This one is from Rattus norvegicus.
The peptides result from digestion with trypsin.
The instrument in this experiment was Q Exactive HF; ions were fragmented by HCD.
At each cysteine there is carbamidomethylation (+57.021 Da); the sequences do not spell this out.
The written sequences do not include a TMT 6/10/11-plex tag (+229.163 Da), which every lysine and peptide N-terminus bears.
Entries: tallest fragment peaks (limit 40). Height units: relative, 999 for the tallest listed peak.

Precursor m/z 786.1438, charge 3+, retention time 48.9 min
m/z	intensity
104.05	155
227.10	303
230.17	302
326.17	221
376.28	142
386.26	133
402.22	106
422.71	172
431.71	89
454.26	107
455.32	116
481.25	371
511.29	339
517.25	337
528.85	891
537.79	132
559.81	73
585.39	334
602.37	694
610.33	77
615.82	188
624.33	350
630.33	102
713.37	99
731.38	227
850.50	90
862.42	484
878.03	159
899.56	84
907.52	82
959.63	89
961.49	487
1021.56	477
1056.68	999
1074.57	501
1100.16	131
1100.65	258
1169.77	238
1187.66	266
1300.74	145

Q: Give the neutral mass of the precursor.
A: Evaluating 3 × (m/z − 1.00728) gives 2355.410 Da.

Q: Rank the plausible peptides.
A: GDDITMVLILPKPEK
Reliability: almost certain
Competing matches: -

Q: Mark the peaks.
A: [(104.05, "Imm-M"), (227.10, "int(PE)"), (230.17, "whole tag"), (376.28, "y1"), (402.22, "b2"), (455.32, "int(PK)"), (517.25, "b3"), (528.85, "y5^2"), (585.39, "y6^2"), (602.37, "y3"), (630.33, "b4"), (713.37, "b5-H2O"), (731.38, "b5"), (862.42, "b6"), (878.03, "b12^2"), (959.63, "y4"), (961.49, "b7"), (1056.68, "y5"), (1074.57, "b8"), (1169.77, "y6"), (1187.66, "b9"), (1300.74, "b10")]

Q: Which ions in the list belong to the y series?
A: y1, y3, y4, y5 and y6.

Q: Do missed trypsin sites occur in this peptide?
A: No site was missed.

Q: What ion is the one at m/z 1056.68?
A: m/z 1056.68 is due to y5, that is, the last 5 residues (PKPEK), charge 1+.

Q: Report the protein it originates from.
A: Ac2-248 (Serpinc1, Q7TPI9), residues 266 to 280 (shared; other genes: 1).